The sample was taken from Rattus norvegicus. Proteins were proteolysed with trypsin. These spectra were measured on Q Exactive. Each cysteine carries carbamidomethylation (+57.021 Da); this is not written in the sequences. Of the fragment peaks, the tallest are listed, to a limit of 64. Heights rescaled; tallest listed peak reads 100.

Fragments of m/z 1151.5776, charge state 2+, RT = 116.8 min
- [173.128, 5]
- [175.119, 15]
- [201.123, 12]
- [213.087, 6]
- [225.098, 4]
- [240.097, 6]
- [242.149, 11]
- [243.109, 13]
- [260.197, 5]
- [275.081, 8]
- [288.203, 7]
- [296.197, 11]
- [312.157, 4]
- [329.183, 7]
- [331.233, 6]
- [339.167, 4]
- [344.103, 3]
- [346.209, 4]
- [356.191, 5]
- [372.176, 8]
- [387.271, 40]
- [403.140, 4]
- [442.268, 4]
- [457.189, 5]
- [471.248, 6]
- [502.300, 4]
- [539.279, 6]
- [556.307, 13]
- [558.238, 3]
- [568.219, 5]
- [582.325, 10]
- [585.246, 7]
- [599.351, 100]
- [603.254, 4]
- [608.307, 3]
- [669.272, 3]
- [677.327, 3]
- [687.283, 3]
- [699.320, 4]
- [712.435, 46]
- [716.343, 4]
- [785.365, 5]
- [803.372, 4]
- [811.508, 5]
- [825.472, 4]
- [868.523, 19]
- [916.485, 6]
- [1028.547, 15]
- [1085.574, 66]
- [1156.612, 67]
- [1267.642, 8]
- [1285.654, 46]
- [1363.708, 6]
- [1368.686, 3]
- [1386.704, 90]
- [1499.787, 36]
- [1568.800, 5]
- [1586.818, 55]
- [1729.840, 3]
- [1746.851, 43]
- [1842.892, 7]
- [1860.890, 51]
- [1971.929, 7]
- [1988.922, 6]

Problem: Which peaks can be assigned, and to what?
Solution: y1 at 175.12 | y2 at 288.20 | y3 at 387.27 | y4 at 502.30 | y5 at 599.35 | y6 at 712.44 | y7 at 811.51 | y8 at 868.52 | y9 at 1028.55 | y10 at 1085.57 | y11 at 1156.61 | y12 at 1285.65 | y13 at 1386.70 | y14 at 1499.79 | y15 at 1586.82 | y16 at 1746.85 | y17 at 1860.89 | b2 at 201.12 | b4 at 442.27 | b5 at 556.31 | b6 at 716.34 | b7 at 803.37 | y5-NH3 at 582.33 | y12-H2O at 1267.64 | y13-H2O at 1368.69 | y15-H2O at 1568.80 | y17-H2O at 1842.89 | y18-NH3 at 1971.93 | b3-H2O at 296.20 | b5-NH3 at 539.28 | b7-H2O at 785.37 | a2 at 173.13 | internal-PD at 213.09 | internal-LQ at 242.15 | internal-QN at 243.11 | internal-NC at 275.08 | internal-PDV at 312.16 | internal-SLQ at 329.18 | internal-LQN at 356.19 | internal-QNC at 403.14

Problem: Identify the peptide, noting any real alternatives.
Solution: LSLQNCSLTEAGCGVLPDVLR (99%)

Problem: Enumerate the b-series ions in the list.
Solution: b2, b4, b5, b6 and b7.